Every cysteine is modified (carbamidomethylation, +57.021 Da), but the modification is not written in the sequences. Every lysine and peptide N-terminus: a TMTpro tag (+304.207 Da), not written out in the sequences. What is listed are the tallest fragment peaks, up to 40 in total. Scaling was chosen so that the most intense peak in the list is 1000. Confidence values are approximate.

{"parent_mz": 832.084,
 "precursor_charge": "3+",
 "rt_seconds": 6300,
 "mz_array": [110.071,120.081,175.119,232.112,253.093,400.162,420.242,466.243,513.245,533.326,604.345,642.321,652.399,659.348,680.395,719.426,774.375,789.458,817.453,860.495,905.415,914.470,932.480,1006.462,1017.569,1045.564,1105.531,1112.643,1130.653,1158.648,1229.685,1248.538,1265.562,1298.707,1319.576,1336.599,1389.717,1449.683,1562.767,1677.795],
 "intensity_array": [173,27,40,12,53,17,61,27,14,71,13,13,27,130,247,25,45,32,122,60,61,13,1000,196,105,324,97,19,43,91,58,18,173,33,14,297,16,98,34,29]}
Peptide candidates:
#1 DIFHDLIACVTMDNLQER [99%]
PTMs: only the fixed ones
Molecular formula: C101[13C]7H173N27[15N]2O34S2
Calculated monoisotopic mass: 2493.2317 Da
Matched intensity: 95%
Bonds covered: 14 of 17
Residues the ladder does not order: N14-E17
Identified fragments: 110.071 = Imm-H, 120.081 = Imm-F, 175.119 = y1, 253.093 = int HD, 400.162 = int FHD, 420.242 = b1, 513.245 = int IFHD, 533.326 = b2, 642.321 = y5-NH3, 652.399 = a3, 659.348 = y5, 680.395 = b3, 774.375 = y6, 789.458 = a4, 817.453 = b4, 905.415 = y7, 914.470 = b5-H2O, 932.480 = b5, 1006.462 = y8, 1017.569 = a6, 1045.564 = b6, 1105.531 = y9, 1130.653 = a7, 1158.648 = b7, 1229.685 = b8, 1248.538 = y10-NH3, 1265.562 = y10, 1319.576 = y11-NH3, 1336.599 = y11, 1389.717 = b9, 1449.683 = y12, 1562.767 = y13, 1677.795 = y14

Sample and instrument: The sample was taken from Rattus norvegicus. Sample conditions: material: hippocampus; time: young adult (8 weeks old at start); tmt mix: ethanol gavage and water gavage rats; fraction: 7. For digestion, trypsin was used. Instrument: Q Exactive HF.